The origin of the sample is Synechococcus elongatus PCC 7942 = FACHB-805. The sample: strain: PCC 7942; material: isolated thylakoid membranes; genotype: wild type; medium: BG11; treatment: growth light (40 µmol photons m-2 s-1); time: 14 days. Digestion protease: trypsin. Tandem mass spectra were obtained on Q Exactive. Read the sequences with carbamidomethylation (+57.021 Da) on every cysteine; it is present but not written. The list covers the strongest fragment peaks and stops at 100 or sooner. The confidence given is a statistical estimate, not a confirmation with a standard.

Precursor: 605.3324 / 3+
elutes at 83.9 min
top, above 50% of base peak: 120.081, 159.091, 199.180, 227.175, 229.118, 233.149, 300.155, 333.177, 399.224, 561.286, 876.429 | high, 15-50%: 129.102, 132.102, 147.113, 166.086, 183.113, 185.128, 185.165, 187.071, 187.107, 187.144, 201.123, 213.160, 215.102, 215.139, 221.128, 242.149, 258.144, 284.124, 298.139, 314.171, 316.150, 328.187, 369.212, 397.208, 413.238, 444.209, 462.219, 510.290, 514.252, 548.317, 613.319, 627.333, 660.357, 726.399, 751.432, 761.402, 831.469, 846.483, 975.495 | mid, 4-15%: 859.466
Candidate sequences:
1. IDALVDVIVDTVVEGEK (prob. 99%)
Modifications: none; Monoisotopic mass: 1812.9721 Da; Bonds covered: 13 of 16; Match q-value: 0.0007; From protein: Bacterial nucleoid protein Hbs (Synpcc7942_2248, Q31KZ1); Position in protein: 25-41; Precursor neutral mass: 1812.975 Da; Peptide ends: one end was not made by the enzyme; Order not shown by the fragments: I1-D2, V5-D6, G15-E16
Peak annotations:
129.102: y(1)-H2O
147.113: y(1)
185.128: AL internal
185.165: LV-CO internal
187.071: DA internal
187.107: VD-CO internal
201.123: a(2)
213.160: LV internal
215.102: VD internal
229.118: b(2)
258.144: y(2)-H2O
300.155: b(3)
314.171: VDV internal
316.150: y(3)-NH3
328.187: LVD internal
333.177: y(3)
399.224: DALV internal
413.238: b(4)
444.209: y(4)-H2O
462.219: y(4)
561.286: y(5)
627.333: b(6)
660.357: y(6)
726.399: b(7)
761.402: y(7)
876.429: y(8)
975.495: y(9)